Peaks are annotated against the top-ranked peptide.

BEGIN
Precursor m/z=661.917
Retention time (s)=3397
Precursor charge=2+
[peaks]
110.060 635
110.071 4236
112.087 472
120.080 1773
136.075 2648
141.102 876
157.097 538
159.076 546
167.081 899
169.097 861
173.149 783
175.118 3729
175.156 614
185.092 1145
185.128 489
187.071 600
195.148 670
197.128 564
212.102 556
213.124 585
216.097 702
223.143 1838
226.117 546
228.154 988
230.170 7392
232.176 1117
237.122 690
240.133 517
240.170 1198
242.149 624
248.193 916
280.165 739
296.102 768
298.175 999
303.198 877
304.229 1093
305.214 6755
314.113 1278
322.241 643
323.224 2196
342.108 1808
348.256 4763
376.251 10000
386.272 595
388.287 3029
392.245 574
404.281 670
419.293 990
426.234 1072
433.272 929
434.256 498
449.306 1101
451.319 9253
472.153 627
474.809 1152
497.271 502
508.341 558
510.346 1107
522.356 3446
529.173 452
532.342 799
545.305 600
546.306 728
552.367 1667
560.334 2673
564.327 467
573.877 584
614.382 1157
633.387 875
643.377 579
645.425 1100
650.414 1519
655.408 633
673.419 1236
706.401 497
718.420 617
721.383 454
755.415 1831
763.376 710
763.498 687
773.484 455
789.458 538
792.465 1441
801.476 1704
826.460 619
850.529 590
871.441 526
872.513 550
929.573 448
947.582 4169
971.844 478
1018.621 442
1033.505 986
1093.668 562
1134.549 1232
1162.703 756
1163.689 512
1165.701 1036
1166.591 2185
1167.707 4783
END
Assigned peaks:
m/z 451.319: y1 +K(tmtpro)
m/z 522.356: y2 +A
m/z 650.414: y3 +Q
m/z 763.498: y4 +I
m/z 850.529: y5 +S
m/z 947.582: y6 +P
m/z 376.251: b1 +(tmtpro)-A
m/z 560.334: b3 +PS
m/z 673.419: b4 +I
m/z 801.476: b5 +Q
m/z 872.513: b6 +A
m/z 633.387: y3-NH3
m/z 929.573: y6-H2O
m/z 655.408: b4-H2O
m/z 348.256: a1
m/z 532.342: a3
m/z 645.425: a4
m/z 773.484: a5
m/z 280.165: internal PSI-H2O
m/z 298.175: internal PSI
m/z 426.234: internal PSIQ
m/z 497.271: internal PSIQA
m/z 305.214: intact tag
Peptide call: (tmtpro)-APSIQAK(tmtpro), tentative; or (tmtpro)-APSLQAK(tmtpro), tentative
Observed mass: 1321.819 Da

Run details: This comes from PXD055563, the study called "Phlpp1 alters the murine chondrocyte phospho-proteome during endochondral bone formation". The sample was prepared from Mus musculus. Sample details: material: chondrocytes; extract: total protein (unenriched); fraction: 11. Proteolytic enzyme: trypsin. Instrument used: Orbitrap Fusion Lumos.